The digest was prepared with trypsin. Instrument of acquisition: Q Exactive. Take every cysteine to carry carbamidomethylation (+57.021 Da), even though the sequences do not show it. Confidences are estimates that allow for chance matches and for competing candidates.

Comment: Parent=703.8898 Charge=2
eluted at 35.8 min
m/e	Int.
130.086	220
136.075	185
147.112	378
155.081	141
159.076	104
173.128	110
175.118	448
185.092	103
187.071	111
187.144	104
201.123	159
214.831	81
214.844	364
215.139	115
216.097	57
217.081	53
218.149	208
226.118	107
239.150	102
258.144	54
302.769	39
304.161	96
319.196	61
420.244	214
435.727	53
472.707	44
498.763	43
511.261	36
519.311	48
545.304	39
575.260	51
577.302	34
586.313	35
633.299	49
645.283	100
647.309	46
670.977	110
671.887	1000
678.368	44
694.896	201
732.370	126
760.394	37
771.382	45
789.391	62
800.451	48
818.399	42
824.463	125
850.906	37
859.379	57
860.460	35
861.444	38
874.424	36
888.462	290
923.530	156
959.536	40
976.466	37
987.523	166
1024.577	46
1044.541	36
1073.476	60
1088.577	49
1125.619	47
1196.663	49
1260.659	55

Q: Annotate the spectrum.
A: 130.086 is y1-NH3+; 147.112 is y1+; 201.123 is y2-NH3+; 218.149 is y2+; 239.150 is b2-NH3+; 319.196 is y3+; 420.244 is y4+; 435.727 is b8-H2O++; 511.261 is b5-CH4SO+; 519.311 is y5+; 575.260 is b5+; 586.313 is b11-H2O++; 671.887 is precursor-CH4SO++; 771.382 is b7-H2O+; 789.391 is b7+; 824.463 is b8-CH4SO+; 860.460 is a8+; 888.462 is b8+; 923.530 is b9-CH4SO+; 959.536 is a9+; 987.523 is b9+; 1024.577 is b10-CH4SO+; 1088.577 is b10+; 1125.619 is b11-CH4SO+; 1196.663 is b12-CH4SO+; 1260.659 is b12+

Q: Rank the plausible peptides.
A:
1) VRGM(ox)DITVVTTAK (confident)

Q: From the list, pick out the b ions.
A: b5, b7, b8, b9, b10 and b12.

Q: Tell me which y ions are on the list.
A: y1, y2, y3, y4 and y5.

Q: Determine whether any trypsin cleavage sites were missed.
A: 1 skipped, after R2.

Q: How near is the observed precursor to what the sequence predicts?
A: Computed m/z 703.8872, giving +3.7 ppm error.